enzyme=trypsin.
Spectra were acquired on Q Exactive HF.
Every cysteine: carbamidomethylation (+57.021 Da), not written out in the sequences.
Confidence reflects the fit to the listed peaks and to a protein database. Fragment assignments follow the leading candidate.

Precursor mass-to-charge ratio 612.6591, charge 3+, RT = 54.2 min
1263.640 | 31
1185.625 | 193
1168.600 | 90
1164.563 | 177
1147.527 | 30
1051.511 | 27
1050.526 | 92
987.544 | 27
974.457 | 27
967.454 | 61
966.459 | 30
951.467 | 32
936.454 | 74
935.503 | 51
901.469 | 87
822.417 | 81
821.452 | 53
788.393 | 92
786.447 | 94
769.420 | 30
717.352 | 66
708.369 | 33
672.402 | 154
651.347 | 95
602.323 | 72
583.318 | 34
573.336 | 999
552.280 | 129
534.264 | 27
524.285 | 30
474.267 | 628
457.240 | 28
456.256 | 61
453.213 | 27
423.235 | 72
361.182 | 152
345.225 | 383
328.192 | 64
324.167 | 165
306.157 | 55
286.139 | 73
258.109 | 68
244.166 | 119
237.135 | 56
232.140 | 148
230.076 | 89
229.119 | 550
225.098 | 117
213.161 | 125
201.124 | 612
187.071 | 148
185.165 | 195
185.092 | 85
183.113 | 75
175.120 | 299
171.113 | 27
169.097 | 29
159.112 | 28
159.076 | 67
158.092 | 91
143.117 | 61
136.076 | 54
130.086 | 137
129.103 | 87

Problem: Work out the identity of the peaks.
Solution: y1 +R = 175.120 | y3 +GL = 345.225 | y4 +E = 474.267 | y5 +V = 573.336 | y6 +V = 672.402 | y7 +N = 786.447 | y8 +D = 901.469 | y11 +GLN = 1185.625 | b2 +VE = 229.119 | b3 +V = 328.192 | b5 +SH = 552.280 | b6 +V = 651.347 | b7 +G = 708.369 | b8 +L = 821.452 | b9 +N = 935.503 | b10 +D = 1050.526 | b11 +N = 1164.563 | b12 +V = 1263.640 | y1-17 = 158.092 | y4-18 = 456.256 | y4-17 = 457.240 | y7-17 = 769.420 | y11-17 = 1168.600 | b5-18 = 534.264 | b11-17 = 1147.527 | b16-18^2 = 822.417 | a2 = 201.124 | a5 = 524.285 | int. GL-28 = 143.117 | int. EG-28 = 159.076 | int. GL = 171.113 | int. EG = 187.071 | int. SH = 225.098 | int. ND = 230.076 | int. HV = 237.135 | int. VEG = 286.139 | int. VSH-18 = 306.157 | int. VSH = 324.167 | int. VSHV = 423.235 | int. EVSH = 453.213

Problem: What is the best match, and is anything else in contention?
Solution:
1. VEVSHVGLNDNVVEGLR (99%)